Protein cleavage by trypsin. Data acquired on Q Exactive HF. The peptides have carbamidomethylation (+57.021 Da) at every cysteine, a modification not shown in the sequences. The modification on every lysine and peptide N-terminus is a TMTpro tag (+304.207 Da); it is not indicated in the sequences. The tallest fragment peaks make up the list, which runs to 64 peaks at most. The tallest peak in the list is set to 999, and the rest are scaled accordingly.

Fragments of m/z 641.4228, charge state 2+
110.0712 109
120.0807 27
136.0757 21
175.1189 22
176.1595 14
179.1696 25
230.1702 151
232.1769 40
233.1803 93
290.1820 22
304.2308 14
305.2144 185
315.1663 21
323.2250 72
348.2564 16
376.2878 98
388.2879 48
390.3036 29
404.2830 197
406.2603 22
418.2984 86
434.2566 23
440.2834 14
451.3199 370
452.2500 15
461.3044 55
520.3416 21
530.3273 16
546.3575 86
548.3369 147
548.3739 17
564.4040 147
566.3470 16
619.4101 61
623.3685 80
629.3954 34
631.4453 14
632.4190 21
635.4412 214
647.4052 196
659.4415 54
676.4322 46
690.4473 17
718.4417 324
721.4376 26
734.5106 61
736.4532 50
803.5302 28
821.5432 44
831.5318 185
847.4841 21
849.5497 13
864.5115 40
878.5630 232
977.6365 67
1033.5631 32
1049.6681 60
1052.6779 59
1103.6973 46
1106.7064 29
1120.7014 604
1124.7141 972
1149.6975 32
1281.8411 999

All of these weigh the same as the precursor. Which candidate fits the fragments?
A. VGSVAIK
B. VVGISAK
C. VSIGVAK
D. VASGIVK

A fits best. Matched b and y ion counts: 12 for A, 4 for B, 4 for C and 4 for D.

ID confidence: very high, 99%
Peaks accounted for:
y1 451.32
y2 564.40
y3 635.44
y4 734.51
y5 821.54
y6 878.56
b1 404.28
b2 461.30
b3 548.34
b4 647.41
b5 718.44
b6 831.53
y5-H2O 803.53
b3-H2O 530.33
b4-H2O 629.40
a1 376.29
a3 520.34
a4 619.41
a5 690.45
parent-H2O(2+) 632.42
parent 1281.84
int GSVA 315.17
cleaved tag 305.21